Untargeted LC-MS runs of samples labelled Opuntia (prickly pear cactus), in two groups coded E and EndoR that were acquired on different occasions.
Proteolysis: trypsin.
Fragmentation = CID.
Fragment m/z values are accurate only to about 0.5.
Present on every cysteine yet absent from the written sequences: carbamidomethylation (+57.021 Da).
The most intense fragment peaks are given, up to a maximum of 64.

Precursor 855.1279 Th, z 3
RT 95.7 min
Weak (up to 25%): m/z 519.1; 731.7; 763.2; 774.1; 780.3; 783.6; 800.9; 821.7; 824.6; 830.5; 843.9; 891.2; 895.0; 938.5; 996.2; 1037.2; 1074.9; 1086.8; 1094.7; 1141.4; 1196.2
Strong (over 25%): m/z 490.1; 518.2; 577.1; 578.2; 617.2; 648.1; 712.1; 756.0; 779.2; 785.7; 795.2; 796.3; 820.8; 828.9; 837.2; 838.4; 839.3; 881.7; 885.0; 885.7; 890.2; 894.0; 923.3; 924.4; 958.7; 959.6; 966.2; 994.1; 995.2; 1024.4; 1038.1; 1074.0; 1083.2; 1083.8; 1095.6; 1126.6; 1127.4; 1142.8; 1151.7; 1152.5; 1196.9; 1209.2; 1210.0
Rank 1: LKLELAQLAELEAFAQFASDLDK (99%)
Formula: C117H187N27O37; Monoisotopic mass: 2562.3581 Da; Error: +1.5 ppm; Matched intensity: 30%; Residues the ladder does not order: L1-A13, F14-A15, D20-L21
Annotation: 490.1: y4, 577.1: y5, 578.2: y5 M+1, 648.1: y6, 779.2: b7-NH3, 795.2: y7, 820.8: b15++, 885.0: b16++, 923.3: y8, 924.4: y8 M+1, 958.7: b17++, 994.1: b18++, 1141.4: y10, 1151.7: b21++, 1209.2: b22++